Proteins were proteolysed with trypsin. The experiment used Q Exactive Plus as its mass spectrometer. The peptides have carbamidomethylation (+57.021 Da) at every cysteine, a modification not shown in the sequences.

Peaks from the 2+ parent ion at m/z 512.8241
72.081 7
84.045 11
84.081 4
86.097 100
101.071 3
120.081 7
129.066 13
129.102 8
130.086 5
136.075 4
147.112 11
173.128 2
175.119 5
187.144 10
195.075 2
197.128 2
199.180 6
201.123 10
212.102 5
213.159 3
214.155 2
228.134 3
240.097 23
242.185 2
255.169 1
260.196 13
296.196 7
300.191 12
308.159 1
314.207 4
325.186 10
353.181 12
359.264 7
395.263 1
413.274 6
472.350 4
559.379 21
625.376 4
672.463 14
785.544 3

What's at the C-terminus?
Lysine (K).

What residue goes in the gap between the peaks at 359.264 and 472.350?
Gap 113.086: leucine or isoleucine (L/I), residue mass 113.084.

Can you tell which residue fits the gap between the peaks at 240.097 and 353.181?
That is a gap of 113.084, so it matches leucine or isoleucine (L/I) (residue mass 113.084).

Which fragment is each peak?
147.112 is y1, 260.196 is y2, 359.264 is y3, 472.350 is y4, 559.379 is y5, 672.463 is y6, 785.544 is y7, 240.097 is b2, 353.181 is b3, 129.102 is y1-H2O, 130.086 is y1-NH3, 242.185 is y2-H2O, 84.045 is a1, 212.102 is a2, 325.186 is a3, 173.128 is internal IS-CO, 201.123 is internal IS, 213.159 is internal LV, 296.196 is internal IIS-H2O, 300.191 is internal SLV, 314.207 is internal IIS, 413.274 is internal ISLV, 72.081 is imm(V), 84.081 is imm(K-NH3), 86.097 is imm(L/I), 101.071 is imm(Q)

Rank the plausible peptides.
- [Gln->pyro-Glu]-QQIISLVLK, 99%

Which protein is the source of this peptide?
ATP synthase subunit b, chloroplastic (atpF, A0T0E9), residues 139 to 147.

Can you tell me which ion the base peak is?
For m/z 86.097, the assignment is imm(L/I): the immonium ion of leucine or isoleucine.

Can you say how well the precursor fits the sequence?
Expected m/z 512.8237; deviation +0.8 ppm.